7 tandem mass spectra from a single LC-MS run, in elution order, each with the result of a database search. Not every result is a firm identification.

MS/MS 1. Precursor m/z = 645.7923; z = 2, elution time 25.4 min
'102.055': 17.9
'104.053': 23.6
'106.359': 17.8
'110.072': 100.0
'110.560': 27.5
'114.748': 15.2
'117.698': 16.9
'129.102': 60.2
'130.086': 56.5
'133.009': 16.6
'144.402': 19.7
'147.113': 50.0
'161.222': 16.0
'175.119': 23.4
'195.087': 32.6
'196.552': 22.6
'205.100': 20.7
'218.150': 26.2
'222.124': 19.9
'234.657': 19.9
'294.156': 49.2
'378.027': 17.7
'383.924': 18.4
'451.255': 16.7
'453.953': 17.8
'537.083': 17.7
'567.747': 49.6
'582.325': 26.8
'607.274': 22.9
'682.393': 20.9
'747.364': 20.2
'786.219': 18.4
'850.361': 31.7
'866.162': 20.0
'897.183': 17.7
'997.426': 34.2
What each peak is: 147.11 (y1 +K), 218.15 (y2 +A), 607.27 (y5 +EEM), 850.36 (y7 +NE), 997.43 (y8 +F), 567.75 (y9++ +H), 294.16 (b3 +VGH), 130.09 (y1-NH3), 129.10 (a2), 195.09 (internal GH), 102.06 (imm. E), 104.05 (imm. M), 110.07 (imm. H)
Sequences that fit:
1) VGHFNEEEMAK (0.99)
Modifications: none | Theoretical neutral mass: 1289.5710 Da | Source protein: Tubulin folding cofactor B (TBCB, A0A671VWR8) | Residues the ladder does not order: V1-G2, N5-E6, E7-M9

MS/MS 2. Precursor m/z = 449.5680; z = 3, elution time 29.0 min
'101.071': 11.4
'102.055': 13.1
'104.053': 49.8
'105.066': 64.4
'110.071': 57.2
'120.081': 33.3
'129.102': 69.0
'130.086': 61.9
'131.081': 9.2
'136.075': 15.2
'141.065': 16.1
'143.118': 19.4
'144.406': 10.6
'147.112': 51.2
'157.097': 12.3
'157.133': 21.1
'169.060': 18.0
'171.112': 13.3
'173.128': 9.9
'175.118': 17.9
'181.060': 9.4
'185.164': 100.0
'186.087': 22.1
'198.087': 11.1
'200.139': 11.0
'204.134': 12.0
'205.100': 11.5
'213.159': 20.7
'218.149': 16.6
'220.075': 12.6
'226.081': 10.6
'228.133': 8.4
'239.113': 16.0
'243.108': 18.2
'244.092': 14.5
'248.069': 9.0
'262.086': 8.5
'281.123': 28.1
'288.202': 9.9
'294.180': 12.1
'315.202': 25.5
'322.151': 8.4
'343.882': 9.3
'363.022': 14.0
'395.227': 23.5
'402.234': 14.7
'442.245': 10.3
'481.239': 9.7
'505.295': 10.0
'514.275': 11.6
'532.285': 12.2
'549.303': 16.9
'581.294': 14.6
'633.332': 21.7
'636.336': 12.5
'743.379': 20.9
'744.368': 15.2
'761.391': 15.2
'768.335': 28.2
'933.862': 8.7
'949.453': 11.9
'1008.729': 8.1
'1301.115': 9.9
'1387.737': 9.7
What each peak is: 147.11 (y1 +K), 294.18 (y2 +F), 395.23 (y3 +T), 532.29 (y4 +H), 633.33 (y5 +T), 761.39 (y6 +Q), 949.45 (y8 +GM), 213.16 (b2 +IV), 129.10 (y1-H2O), 130.09 (y1-NH3), 514.28 (y4-H2O), 743.38 (y6-H2O), 744.37 (y6-NH3), 185.16 (a2), 143.12 (internal VA-CO), 171.11 (internal VA), 186.09 (internal AN), 239.11 (internal TH), 243.11 (internal ANG), 101.07 (imm. Q), 104.05 (imm. M), 110.07 (imm. H), 120.08 (imm. F)
Sequences that fit:
1) IVANGMQTHTFK (0.99)
Modifications: none | Theoretical neutral mass: 1345.6813 Da | Source protein: Galectin (LOC115574269, A0A671VTX0) | Residues the ladder does not order: I1-V2, A3-N4, G5-M6

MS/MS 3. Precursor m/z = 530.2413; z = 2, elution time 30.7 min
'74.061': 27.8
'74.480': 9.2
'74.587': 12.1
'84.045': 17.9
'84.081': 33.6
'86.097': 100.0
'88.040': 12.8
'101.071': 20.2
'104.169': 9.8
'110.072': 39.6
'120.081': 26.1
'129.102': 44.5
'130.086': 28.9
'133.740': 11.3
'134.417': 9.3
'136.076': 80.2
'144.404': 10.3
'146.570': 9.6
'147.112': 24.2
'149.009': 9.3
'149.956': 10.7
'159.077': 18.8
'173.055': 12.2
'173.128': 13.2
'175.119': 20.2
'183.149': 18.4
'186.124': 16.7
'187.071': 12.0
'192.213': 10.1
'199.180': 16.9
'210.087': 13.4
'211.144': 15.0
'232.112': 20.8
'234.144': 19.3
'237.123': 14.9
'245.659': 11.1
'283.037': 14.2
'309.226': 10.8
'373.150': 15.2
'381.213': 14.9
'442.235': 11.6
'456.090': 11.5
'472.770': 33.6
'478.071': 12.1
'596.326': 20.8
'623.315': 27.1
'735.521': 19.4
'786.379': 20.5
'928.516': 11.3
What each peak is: 147.11 (y1 +K), 234.14 (y2 +S), 381.21 (y3 +F), 623.32 (y5 +NQ), 786.38 (y6 +Y), 173.06 (b2 +DG), 129.10 (y1-H2O), 130.09 (y1-NH3), 88.04 (a1), 74.06 (imm. T), 84.05 (imm. Q-NH3), 84.08 (imm. K-NH3), 101.07 (imm. Q), 120.08 (imm. F), 136.08 (imm. Y)
Sequences that fit:
1) DGTYNQFSK (0.99)
Modifications: none | Theoretical neutral mass: 1058.4669 Da | Residues the ladder does not order: D1-G2, N5-Q6

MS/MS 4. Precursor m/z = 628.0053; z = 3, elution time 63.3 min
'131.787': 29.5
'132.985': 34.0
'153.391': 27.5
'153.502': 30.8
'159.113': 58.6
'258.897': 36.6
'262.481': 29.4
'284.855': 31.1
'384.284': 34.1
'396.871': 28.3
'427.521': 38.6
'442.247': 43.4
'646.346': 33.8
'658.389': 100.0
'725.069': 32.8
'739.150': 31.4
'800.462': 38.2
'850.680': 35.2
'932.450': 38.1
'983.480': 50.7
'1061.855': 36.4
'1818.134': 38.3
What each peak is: 658.39 (y6), 800.46 (y8 +AA), 983.48 (b10)
Sequences that fit:
1) ALSTSHVDTAVAAPSSVLR (0.60)

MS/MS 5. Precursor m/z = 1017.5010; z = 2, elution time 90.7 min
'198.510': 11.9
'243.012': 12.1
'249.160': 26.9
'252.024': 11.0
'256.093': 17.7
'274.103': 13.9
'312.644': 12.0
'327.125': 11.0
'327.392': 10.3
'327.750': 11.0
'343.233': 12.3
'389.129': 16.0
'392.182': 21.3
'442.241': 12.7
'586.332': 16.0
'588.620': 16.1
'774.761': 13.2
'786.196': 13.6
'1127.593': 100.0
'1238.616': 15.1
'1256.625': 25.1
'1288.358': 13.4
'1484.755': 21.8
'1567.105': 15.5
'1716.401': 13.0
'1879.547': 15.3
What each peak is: 343.23 (y3 +PVK), 1127.59 (y10), 1256.63 (y11 +E), 1484.76 (y13 +DL), 392.18 (b3 +YID), 1238.62 (y11-H2O), 249.16 (a2), 256.09 (internal DSA-H2O), 274.10 (internal DSA), 389.13 (internal DSAD)
Sequences that fit:
1) YIDSADLEPTTLQDEPVK (0.90)
Modifications: none | Theoretical neutral mass: 2032.9841 Da | Source protein: CTP synthase (CTPS1, A0A671WKC8) | Residues the ladder does not order: Y1-D3, S4-A5, D6-L7, P9-E15, P16-K18

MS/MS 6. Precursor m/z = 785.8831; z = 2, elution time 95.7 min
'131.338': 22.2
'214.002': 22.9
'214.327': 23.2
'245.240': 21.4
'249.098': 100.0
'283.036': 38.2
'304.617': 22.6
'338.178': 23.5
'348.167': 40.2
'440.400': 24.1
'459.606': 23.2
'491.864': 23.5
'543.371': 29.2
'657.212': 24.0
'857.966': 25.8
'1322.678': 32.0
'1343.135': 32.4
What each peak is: 1322.68 (y11), 249.10 (b2 +[Gln->pyro-Glu]-QH), 348.17 (b3 +V)
Sequences that fit:
1) [Gln->pyro-Glu]-QHVTPEMTEFLQK (0.60)

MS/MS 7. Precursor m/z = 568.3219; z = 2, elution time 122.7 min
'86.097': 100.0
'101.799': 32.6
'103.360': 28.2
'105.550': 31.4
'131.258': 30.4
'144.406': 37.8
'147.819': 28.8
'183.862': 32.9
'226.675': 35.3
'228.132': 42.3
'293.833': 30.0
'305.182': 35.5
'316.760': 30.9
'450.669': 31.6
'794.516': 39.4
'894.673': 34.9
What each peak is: 305.18 (y3 +TGK), 228.13 (b2 +LN), 86.10 (imm. L/I)
Sequences that fit:
1) LNIFETLTGK (0.60)

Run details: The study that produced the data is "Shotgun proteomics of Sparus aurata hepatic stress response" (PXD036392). Species sampled: Sparus aurata. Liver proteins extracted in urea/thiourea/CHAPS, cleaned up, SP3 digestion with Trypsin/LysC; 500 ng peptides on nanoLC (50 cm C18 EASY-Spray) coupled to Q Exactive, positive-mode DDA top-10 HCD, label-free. Sample conditions: material: liver; trial: hypoxia; time: 48 h. Peptides were generated by digestion with trypsin. The instrument in this experiment was Q Exactive.